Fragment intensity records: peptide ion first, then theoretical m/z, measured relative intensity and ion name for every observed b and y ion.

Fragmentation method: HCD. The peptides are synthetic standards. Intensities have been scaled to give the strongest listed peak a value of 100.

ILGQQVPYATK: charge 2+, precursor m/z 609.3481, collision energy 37
147.11 6 y1
227.18 18 b2
248.16 11 y2
284.20 3 b3
290.16 2 y5(2+)
319.20 16 y3
412.26 1 b4
482.26 7 y4
579.31 100 y5
678.38 16 y6
806.44 7 y7
991.52 19 y9
1104.60 3 y10

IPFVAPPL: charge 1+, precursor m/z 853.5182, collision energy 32
211.14 6 b2
229.15 20 y2
326.21 100 y3
358.21 10 b3
397.24 6 y4
457.28 13 b4
528.32 20 b5
625.37 3 b6

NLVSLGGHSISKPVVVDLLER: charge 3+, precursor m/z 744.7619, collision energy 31
175.12 17 y1
228.13 69 b2
304.16 3 y2
327.20 35 b3
414.23 7 b4
417.25 3 y3
520.31 11 y9(2+)
530.33 27 y4
584.36 2 y10(2+)
627.87 1 y11(2+)
645.36 15 y5
727.93 5 y13(2+)
744.43 60 y6
778.42 3 b8
796.46 11 y14(2+)
824.97 9 y15(2+)
843.49 34 y7
851.98 2 b17(2+)
853.48 42 y16(2+)
865.45 4 b9
910.03 17 y17(2+)
942.56 10 y8
953.54 100 y18(2+)
978.54 4 b10
1003.08 61 y19(2+)
1039.61 75 y9
1065.57 2 b11
1167.71 9 y10
1193.66 5 b12
1254.74 22 y11
1367.83 8 y12
1454.86 11 y13

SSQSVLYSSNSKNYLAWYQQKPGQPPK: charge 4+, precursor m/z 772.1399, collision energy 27
147.11 4 y1
175.07 22 b2
244.17 16 y2
303.13 12 b3
341.22 100 y3
376.23 3 y7(2+)
390.16 20 b4
440.26 1 y8(2+)
489.23 8 b5
504.29 4 y9(2+)
526.30 3 y5
585.82 12 y10(2+)
602.31 5 b6
623.35 61 y6
649.35 4 y16(3+)
678.36 4 y17(3+)
678.86 23 y11(2+)
714.38 19 y12(2+)
716.37 3 y18(3+)
745.38 11 y19(3+)
751.45 19 y7
765.38 1 b7
770.92 16 y13(2+)
773.36 4 b14(2+)
774.39 45 y20(3+)
828.75 68 y21(3+)
852.45 5 y14(2+)
866.44 100 y22(3+)
879.50 14 y8
899.47 28 y23(3+)
909.47 14 y15(2+)
928.48 49 y24(3+)
971.16 8 y25(3+)
973.52 5 y16(2+)
1007.56 20 y9
1017.03 5 y17(2+)
1074.06 7 y18(2+)
1117.57 8 y19(2+)
1161.09 24 y20(2+)
1170.63 18 y10
1242.62 18 y21(2+)
1299.16 5 y22(2+)
1356.71 11 y11
1427.74 9 y12

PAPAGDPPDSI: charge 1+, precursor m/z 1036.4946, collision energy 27
337.19 1 b4
394.21 1 b5
431.21 3 y4
509.24 11 b6
528.27 100 y5
643.29 2 y6
700.31 2 y7
818.37 3 b9
868.40 20 y9
905.40 2 b10
939.44 2 y10

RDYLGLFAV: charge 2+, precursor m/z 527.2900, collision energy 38
118.09 25 y1
189.12 27 y2
272.14 4 b2
336.19 2 y3
435.20 4 b3
548.28 2 b4
605.30 54 b5
718.39 100 b6
865.46 37 b7
936.49 9 b8

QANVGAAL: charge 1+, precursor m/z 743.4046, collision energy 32
200.10 60 b2
203.14 16 y2
314.15 100 b3
413.21 55 b4
470.24 17 b5
541.27 19 b6
544.31 16 y6

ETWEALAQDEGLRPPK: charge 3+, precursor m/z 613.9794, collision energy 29
147.11 16 y1
171.11 2 y3(2+)
231.10 9 b2
244.17 4 y2
334.22 1 y6(2+)
341.22 25 y3
398.74 4 y7(2+)
417.18 3 b3
456.25 5 y8(2+)
497.32 9 y4
520.28 17 y9(2+)
555.80 59 y10(2+)
610.40 2 y5
612.34 58 y11(2+)
617.26 1 b5
647.86 100 y12(2+)
667.42 14 y6
712.38 64 y13(2+)
730.34 1 b6
796.47 12 y7
805.42 41 y14(2+)
855.94 4 y15(2+)
911.49 20 y8
1039.55 9 y9
1110.59 9 y10
1223.67 2 y11
1294.71 1 y12

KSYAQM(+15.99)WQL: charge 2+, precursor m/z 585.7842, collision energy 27
132.10 18 y1
216.13 6 b2
260.16 22 y2
289.65 3 b5(2+)
363.17 22 b6(2+)
379.20 12 b3
446.24 9 y3
450.23 20 b4
456.21 41 b7(2+)
520.24 29 b8(2+)
578.29 28 b5
593.28 11 y4
721.33 3 y5
725.33 100 b6
792.37 2 y6
911.41 70 b7
1039.47 34 b8